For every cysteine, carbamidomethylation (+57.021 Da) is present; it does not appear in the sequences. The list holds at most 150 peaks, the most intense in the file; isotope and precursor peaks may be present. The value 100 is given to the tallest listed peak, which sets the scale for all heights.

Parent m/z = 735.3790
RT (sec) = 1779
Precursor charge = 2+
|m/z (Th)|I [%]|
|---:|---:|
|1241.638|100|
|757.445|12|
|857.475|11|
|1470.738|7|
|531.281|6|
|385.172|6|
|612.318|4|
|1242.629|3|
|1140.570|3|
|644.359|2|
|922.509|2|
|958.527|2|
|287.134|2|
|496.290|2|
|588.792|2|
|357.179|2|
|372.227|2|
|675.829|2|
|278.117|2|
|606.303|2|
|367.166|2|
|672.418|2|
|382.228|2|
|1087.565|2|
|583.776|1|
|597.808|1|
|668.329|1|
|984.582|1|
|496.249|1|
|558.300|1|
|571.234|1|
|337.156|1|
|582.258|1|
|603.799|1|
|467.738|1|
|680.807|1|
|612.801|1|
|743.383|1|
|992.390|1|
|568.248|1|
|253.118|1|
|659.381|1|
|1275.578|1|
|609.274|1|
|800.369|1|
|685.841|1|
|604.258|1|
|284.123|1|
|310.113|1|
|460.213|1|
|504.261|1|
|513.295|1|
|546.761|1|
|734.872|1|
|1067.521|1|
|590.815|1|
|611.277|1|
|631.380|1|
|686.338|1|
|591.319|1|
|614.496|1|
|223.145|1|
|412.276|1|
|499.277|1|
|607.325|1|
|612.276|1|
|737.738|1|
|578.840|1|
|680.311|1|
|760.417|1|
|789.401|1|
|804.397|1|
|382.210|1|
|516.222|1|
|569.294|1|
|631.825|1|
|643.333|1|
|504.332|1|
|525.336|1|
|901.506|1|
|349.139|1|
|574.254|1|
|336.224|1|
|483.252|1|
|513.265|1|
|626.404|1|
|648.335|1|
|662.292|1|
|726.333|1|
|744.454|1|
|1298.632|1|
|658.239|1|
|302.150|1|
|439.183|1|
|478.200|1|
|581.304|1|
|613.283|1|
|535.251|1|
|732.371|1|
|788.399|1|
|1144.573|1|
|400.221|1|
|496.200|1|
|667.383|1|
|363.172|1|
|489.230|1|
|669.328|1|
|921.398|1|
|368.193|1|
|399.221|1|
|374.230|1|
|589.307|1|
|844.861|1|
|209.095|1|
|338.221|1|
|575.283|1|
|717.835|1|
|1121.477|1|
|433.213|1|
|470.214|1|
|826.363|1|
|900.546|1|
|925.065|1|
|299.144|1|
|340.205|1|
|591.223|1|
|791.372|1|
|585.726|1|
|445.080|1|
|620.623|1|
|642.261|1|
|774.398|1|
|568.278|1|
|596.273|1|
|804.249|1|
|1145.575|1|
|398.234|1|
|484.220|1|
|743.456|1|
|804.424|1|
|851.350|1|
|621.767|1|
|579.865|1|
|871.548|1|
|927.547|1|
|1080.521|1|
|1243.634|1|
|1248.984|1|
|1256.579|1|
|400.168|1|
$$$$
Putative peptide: VEPGETPEETLIR [99%]
Modified residues: none
Molecular formula: C63H104N16O24
Monoisotopic mass: 1468.7409 Da
Intensity explained: 45%
Cleavages seen: 7 of 12
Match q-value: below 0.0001
Protein: 8-oxo-dGTP diphosphatase (BruAb1_1915, Q57AW0)
Location: 46-58
Species: Brucella abortus
Measured neutral mass: 1468.743 Da
Annotation: 284.12 is int. EPG, 385.17 is int. PGET, 612.32 is y11-H2O++, 631.38 is y5+, 685.84 is y12++, 686.34 is y12++ isotope, 760.42 is y6+, 857.48 is y7+, 958.53 is y8+, 1087.57 is y9+, 1241.64 is y11+

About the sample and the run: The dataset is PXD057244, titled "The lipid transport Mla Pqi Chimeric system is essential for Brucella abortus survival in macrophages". The biological source of the sample is Brucella abortus. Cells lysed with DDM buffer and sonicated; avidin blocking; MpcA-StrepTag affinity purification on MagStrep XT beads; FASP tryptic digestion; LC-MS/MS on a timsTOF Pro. Experimental condition: material: cell lysate; extract: Strep-tag affinity pull-down of MpcA (MagStrep XT beads). The digest was prepared with trypsin. Instrument | timsTOF Pro.